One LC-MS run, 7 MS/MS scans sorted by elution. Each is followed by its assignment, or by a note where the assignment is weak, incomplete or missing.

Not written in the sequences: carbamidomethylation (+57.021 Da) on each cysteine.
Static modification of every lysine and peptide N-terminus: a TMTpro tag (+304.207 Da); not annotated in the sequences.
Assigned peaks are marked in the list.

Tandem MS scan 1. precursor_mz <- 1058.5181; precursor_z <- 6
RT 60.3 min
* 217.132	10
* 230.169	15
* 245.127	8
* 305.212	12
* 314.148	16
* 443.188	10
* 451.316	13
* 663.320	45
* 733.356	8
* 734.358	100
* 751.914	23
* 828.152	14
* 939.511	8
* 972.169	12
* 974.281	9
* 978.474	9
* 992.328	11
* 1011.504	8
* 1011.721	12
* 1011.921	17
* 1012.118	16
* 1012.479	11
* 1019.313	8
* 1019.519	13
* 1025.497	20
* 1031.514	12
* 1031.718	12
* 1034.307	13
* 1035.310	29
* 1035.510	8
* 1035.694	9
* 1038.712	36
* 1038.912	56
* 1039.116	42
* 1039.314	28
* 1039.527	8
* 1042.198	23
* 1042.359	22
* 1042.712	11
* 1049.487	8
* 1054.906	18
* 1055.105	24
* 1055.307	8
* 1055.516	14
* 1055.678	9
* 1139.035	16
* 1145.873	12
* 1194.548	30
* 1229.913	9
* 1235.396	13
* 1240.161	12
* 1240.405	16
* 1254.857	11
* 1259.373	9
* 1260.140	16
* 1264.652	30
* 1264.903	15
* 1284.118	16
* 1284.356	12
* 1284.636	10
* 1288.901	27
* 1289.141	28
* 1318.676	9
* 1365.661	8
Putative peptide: no confident match

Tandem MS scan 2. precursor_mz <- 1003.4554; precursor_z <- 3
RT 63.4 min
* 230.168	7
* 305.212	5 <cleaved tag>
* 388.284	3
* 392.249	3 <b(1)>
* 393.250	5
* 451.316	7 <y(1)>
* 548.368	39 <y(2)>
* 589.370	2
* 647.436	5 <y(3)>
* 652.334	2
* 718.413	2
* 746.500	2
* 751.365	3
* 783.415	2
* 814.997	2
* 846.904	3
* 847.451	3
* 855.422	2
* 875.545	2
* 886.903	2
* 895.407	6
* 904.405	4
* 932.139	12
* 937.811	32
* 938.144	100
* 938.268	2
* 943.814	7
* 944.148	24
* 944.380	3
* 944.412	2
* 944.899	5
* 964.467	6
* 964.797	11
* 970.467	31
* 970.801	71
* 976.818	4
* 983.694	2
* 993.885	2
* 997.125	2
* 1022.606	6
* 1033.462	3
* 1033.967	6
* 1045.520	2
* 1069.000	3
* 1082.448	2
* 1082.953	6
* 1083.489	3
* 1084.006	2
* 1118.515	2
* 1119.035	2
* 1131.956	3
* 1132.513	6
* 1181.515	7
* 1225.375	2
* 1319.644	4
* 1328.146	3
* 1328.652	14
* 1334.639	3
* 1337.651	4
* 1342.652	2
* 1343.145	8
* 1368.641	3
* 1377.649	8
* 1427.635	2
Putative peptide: SMHSMTHGVEEEEEGEEEVPK
Certainty: about even, 40%

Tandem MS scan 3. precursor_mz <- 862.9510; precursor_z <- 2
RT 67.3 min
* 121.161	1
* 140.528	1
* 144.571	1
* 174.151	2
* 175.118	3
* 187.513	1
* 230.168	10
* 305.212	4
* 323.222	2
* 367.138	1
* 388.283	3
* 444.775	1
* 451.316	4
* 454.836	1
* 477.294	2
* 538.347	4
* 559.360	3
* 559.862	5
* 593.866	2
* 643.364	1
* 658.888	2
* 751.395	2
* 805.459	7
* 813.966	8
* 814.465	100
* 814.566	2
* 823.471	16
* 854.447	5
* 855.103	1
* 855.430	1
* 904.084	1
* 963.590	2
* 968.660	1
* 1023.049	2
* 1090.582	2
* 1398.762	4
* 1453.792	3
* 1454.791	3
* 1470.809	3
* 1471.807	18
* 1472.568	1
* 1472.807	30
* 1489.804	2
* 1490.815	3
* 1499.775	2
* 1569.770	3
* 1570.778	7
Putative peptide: none found

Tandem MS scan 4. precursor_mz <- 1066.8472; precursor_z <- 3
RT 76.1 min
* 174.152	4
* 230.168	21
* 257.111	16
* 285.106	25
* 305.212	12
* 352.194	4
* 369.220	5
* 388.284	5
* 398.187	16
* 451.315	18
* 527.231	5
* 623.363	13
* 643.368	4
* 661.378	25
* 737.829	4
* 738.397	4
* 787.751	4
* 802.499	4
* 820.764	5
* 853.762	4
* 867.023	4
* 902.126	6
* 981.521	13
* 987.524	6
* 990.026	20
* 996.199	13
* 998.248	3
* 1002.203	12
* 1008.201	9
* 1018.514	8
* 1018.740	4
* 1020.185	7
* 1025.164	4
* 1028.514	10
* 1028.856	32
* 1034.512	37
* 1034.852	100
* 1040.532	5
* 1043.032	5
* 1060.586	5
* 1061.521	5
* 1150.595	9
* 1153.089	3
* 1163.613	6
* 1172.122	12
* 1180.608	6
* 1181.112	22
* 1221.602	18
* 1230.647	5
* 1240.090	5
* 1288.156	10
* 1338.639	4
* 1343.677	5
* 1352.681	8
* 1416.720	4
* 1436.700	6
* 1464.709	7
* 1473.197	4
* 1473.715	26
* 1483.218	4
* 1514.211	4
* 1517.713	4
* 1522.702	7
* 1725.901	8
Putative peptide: no reliable match

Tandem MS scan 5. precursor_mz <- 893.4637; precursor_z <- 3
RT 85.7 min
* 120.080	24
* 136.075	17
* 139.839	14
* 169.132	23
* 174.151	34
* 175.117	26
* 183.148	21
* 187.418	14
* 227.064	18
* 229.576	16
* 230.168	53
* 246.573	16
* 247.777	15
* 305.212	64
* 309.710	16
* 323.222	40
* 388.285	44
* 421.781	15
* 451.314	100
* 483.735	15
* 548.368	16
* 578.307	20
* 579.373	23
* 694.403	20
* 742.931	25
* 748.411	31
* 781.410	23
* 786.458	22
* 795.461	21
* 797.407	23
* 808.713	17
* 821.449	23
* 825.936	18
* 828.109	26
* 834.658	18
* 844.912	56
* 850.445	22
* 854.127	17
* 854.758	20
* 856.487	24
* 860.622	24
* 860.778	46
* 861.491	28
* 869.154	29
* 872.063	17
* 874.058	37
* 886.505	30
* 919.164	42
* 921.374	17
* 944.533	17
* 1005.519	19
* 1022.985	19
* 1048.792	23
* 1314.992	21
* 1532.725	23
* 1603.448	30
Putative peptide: no reliable match

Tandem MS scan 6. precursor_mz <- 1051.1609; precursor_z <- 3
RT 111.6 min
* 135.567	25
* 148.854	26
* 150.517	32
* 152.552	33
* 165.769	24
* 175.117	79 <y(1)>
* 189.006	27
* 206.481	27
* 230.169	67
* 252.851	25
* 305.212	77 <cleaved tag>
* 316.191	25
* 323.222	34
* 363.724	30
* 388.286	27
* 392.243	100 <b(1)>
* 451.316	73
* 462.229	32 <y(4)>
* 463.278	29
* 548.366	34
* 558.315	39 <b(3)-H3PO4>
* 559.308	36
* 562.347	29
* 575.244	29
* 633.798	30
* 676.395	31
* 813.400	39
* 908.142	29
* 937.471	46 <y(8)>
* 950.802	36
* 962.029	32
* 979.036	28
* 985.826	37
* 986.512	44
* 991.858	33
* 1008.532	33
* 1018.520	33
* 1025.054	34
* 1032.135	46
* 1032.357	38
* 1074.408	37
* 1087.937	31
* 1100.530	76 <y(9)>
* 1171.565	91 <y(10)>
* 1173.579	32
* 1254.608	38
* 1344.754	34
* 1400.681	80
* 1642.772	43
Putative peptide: SPS[Phospho]PVANTDASVNQDIAYYQALSAER
Certainty: highly likely, 85%
Chemical formula: C126[13C]7H209N34[15N]2O50P
Error: -7.1 ppm
Protein: Nesprin-1 (SYNE1, Q8NF91)
Organism: Homo sapiens
Order taken from the database: P2-I16, Y19-L22, S23-E25

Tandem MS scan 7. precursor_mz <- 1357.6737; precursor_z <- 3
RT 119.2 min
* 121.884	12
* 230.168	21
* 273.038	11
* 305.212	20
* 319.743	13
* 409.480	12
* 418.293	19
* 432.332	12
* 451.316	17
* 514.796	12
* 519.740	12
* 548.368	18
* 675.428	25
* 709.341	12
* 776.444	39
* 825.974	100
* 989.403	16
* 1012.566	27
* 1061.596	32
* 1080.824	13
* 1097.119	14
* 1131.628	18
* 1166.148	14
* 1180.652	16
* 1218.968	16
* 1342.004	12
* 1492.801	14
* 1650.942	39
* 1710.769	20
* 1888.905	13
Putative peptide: not identified

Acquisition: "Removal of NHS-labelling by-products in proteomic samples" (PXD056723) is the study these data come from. The study's record names Homo sapiens and Bos taurus. The study develops a post-labelling treatment to reverse over-labelling of serine, threonine and tyrosine residues by NHS-ester isobaric (TMT) reagents, aiming to improve identification and quantitation. A BSA/casein digest was treated with methanol, ammonium hydroxide, hydroxylamine or methylamine, and TMTpro-labelled Expi293 human cell peptides were quenched with Tris, hydroxylamine or methylamine, then pooled and phospho-enriched to test compatibility with phosphopeptides. Recorded for this sample: strain: Expi293; material: cell line tryptic peptides; treatment: pooled quench conditions; extract: phosphopeptide enriched (Zr IMAC); pooled channels: Tris, hydroxylamine, methylamine quench. Peptides were generated by digestion with trypsin. Precursors were fragmented using HCD; instrument: Orbitrap Ascend.